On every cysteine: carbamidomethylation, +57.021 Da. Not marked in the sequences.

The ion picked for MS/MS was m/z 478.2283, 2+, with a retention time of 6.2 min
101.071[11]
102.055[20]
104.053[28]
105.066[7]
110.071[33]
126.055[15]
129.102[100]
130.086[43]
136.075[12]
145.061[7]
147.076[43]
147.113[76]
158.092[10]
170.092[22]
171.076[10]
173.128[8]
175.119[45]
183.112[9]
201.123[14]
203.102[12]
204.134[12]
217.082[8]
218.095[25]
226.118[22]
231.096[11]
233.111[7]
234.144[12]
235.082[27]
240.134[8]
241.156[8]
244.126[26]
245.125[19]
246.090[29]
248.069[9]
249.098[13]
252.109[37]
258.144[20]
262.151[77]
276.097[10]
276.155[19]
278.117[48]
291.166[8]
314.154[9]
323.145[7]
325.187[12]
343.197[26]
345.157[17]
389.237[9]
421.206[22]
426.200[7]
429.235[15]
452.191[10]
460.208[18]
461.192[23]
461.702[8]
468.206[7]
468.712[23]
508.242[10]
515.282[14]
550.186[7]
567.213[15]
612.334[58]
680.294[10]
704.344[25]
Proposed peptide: NHAEDIEK
Certainty: near certain
Matched intensity: 38%
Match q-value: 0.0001
From protein: RNA polymerase II transcriptional coactivator KIWI (KIWI, O65154)
Protein's organism: Arabidopsis thaliana
Annotation: 102.06 -> imm. E; 110.07 -> imm. H; 129.10 -> y1-H2O; 130.09 -> y1-NH3; 147.11 -> y1; 235.08 -> b2-NH3; 244.13 -> y4-NH3++; 252.11 -> b2; 258.14 -> y2-H2O; 276.16 -> y2; 323.15 -> b3; 389.24 -> y3; 421.21 -> y7++; 452.19 -> b4; 550.19 -> b5-NH3; 567.21 -> b5; 680.29 -> b6; 704.34 -> y6

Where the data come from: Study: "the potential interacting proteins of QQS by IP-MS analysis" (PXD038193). The sample derives from Arabidopsis thaliana. Recorded for this sample: material: anthers; time: flower stage 12-15; genotype: QQS overexpression (35S:QQS-Flag); extract: anti-FLAG immunoprecipitation. Protease used: trypsin. Measured on LTQ (HCD).